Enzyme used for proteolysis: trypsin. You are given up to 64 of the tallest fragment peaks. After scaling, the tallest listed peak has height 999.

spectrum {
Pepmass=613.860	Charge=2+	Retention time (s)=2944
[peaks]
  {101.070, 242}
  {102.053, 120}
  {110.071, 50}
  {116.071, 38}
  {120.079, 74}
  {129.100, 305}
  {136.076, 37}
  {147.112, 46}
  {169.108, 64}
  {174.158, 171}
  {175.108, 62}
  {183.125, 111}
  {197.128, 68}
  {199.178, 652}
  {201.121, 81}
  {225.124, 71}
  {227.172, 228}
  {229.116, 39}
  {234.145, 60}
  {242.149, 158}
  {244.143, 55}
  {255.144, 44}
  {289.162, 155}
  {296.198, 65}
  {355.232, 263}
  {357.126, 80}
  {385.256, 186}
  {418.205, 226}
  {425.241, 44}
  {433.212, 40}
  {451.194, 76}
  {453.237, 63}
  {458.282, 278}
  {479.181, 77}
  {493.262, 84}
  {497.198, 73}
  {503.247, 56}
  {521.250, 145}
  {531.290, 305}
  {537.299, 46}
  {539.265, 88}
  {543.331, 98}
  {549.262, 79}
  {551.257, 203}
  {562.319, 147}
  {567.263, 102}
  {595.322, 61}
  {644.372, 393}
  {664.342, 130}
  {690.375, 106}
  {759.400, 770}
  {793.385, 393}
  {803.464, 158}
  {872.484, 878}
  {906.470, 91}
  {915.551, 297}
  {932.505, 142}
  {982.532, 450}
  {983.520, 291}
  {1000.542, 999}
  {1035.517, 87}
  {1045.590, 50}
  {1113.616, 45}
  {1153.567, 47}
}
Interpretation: LIQLDLIENR
How sure: 99%
Precursor neutral mass: 1225.705 Da
Ion assignments: y2+ (289.16) | y3+ (418.21) | y4+ (531.29) | y5+ (644.37) | y6+ (759.40) | y7+ (872.48) | y8+ (1000.54) | y9+ (1113.62) | b3+ (355.23) | y8-H2O+ (982.53) | y8-NH3+ (983.52) | a2+ (199.18) | IQ internal (242.15) | Q immonium (101.07)